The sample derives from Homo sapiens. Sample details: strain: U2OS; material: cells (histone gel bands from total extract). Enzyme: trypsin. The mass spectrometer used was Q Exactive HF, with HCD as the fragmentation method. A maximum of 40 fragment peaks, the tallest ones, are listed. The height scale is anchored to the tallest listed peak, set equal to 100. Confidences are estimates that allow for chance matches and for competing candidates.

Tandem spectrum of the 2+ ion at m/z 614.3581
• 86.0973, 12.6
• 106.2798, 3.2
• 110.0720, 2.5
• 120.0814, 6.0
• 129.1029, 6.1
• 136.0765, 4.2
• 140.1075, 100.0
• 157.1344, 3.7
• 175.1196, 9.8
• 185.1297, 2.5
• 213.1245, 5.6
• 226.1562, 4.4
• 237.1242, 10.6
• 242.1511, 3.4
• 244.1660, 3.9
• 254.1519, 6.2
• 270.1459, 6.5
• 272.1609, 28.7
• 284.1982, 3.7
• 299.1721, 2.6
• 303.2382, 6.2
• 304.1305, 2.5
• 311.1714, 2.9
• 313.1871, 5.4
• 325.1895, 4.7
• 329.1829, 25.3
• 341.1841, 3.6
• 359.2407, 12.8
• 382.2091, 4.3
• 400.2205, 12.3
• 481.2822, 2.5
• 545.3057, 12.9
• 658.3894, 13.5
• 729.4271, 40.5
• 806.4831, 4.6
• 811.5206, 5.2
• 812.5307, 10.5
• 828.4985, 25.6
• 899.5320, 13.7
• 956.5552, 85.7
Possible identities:
* SK(+56.03)GAVAIADAIR, 0.90
Molecular formula: C53H94N16O17
Calculated monoisotopic mass: 1226.6983 Da
Mass error: +2.7 ppm
Bonds covered: 8 of 11
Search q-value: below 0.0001
Stretches of unproven order: S1-K2, A8-D9, A10-I11
Annotation:
* 956.5552 = y10
* 729.4271 = y7
* 272.1609 = b2
* 828.4985 = y8
* 329.1829 = b3
* 899.5320 = y9
* 658.3894 = y6
* 545.3057 = y5
* 359.2407 = y3
* 86.0973 = L/I immonium
* 400.2205 = b4
* 175.1196 = y1
* 254.1519 = b2-H2O
* 313.1871 = internal K(+56.03)GA
* 382.2091 = b4-H2O
* 244.1660 = a2
* 157.1344 = internal AI-CO
* 284.1982 = internal VAI
* 242.1511 = internal K(+56.03)G
* 311.1714 = b3-H2O
* 299.1721 = internal GAVA
* 481.2822 = b5-H2O
* 185.1297 = internal AI